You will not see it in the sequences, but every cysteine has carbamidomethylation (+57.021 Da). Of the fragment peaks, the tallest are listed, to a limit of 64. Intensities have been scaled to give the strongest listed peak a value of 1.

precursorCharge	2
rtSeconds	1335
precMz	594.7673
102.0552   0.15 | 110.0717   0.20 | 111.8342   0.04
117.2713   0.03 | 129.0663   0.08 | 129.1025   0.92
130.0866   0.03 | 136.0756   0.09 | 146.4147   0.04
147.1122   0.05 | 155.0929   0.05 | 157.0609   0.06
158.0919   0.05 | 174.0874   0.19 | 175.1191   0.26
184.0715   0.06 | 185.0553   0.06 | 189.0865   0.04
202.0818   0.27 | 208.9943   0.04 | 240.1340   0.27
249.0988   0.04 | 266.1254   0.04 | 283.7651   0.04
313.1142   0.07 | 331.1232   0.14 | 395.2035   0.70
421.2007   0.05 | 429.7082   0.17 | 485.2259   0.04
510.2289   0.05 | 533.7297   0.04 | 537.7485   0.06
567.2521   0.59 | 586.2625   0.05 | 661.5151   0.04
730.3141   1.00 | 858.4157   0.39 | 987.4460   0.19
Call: NSEKYGDGYR, high
PTMs: none
Precursor mass error: -0.6 ppm
Matched intensity: 69%
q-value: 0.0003
Protein: DBIRD complex subunit ZNF326 (ZNF326, Q5BKZ1)
Location: 300-309
Organism: Homo sapiens
Precursor neutral mass: 1187.520 Da
Residues whose order the peaks leave open: G8-Y9
Matched peaks:
  102.0552 imm. E
  136.0756 imm. Y
  158.0919 y1-NH3
  174.0874 a2
  175.1191 y1
  184.0715 b2-H2O
  185.0553 b2-NH3
  202.0818 b2
  313.1142 b3-H2O
  331.1232 b3
  395.2035 y3
  421.2007 y7-NH3++
  429.7082 y7++
  485.2259 y8-H2O++
  510.2289 y4
  537.7485 y9++
  567.2521 y5
  730.3141 y6
  858.4157 y7
  987.4460 y8

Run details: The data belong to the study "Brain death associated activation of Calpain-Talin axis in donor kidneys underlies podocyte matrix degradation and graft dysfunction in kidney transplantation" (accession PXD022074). Sample origin: Homo sapiens. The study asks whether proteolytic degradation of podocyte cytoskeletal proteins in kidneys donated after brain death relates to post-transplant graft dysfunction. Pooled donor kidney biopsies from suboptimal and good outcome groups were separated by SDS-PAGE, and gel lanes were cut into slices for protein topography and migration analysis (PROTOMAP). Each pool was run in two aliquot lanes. Sample conditions: run type: fraction series; material: kidney cortex biopsy, pooled; fraction: gel slice 10. The digesting enzyme was trypsin. Instrument for these spectra: Q Exactive HF.